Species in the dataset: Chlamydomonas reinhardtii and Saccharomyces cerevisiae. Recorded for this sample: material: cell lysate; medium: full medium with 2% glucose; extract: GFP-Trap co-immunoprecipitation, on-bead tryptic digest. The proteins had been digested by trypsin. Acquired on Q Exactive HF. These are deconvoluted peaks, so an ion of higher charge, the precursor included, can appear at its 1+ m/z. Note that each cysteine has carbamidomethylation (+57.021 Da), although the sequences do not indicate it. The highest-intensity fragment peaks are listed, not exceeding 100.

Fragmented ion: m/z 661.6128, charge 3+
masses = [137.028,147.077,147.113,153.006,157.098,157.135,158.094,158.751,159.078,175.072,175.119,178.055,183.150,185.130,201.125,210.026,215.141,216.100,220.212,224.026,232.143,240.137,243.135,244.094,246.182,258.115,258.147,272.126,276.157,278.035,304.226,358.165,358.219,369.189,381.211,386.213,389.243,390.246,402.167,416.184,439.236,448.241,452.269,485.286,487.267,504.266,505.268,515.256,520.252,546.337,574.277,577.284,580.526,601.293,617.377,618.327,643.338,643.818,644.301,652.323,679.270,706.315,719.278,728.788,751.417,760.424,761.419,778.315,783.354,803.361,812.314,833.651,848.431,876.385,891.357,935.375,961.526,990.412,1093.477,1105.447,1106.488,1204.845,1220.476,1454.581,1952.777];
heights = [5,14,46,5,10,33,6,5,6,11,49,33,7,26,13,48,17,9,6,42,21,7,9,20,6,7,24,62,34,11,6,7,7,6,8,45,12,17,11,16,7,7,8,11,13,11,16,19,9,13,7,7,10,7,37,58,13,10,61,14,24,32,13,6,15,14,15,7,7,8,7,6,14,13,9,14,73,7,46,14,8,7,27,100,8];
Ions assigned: 175.119 y1 +R; 386.213 y3 +PN; 876.385 y7; 990.412 y8 +N; 1105.447 y9 +D; 1220.476 y10 +D; 679.270 y11++ +H; 1454.581 y12 +P; 778.315 y13++ +T; 935.375 y16++ +ADQ; 185.130 b2 +LA; 158.094 y1-NH3; 369.189 y3-NH3; 719.278 y12-NH3++; 891.357 y15-NH3++; 157.135 a2
Top hit: LADQTPHDDNSENCPNR - 99%
Theoretical neutral mass: 1981.8184 Da
Error: -0.9 ppm
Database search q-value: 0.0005
Source protein: Bud neck protein 5 (BNI5, P53890)
Taxon: Saccharomyces cerevisiae
Residues the ladder does not order: D3-Q4, S11-C14, P15-N16